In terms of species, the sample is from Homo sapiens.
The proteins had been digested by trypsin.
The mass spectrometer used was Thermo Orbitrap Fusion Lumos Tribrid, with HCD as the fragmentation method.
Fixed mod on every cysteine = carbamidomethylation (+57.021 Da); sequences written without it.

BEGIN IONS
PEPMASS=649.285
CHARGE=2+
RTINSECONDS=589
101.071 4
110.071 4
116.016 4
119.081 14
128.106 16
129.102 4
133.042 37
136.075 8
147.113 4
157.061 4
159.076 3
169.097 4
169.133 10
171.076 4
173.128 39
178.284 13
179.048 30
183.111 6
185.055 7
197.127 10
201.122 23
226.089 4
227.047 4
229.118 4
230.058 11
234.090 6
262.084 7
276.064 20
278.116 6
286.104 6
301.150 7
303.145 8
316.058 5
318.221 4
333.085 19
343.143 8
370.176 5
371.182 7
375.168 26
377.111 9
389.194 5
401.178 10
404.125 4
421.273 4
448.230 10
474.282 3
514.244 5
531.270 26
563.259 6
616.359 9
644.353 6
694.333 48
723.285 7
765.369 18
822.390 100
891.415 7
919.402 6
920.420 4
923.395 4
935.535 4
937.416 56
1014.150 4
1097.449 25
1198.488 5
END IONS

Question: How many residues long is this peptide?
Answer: A total of 11 residues.

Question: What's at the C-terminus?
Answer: Cysteine (C).

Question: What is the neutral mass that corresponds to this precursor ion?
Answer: It is 1296.555 Da, since (m/z − 1.00728) × 2 gives that value.

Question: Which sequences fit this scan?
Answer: VTCDGAYRPVC (99%)

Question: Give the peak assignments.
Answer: 822.390: y7; 937.416: y8; 694.333: y5; 173.128: a2; 133.042: imm(C(cam)); 179.048: y1; 375.168: y3; 531.270: y4; 1097.449: y9; 201.122: b2; 276.064: internal-CD; 333.085: internal-CDG; 765.369: y6; 448.230: internal-GAYR; 169.133: internal-PV-28; 197.127: internal-PV; 377.111: internal-TCD; 343.143: b3-18; 136.075: imm(Y); 262.084: internal-TC; 234.090: internal-TC-28; 919.402: y8-18; 183.111: b2-18; 278.116: y2; 514.244: y4-17; 1198.488: y10; 404.125: internal-CDGA; 923.395: b8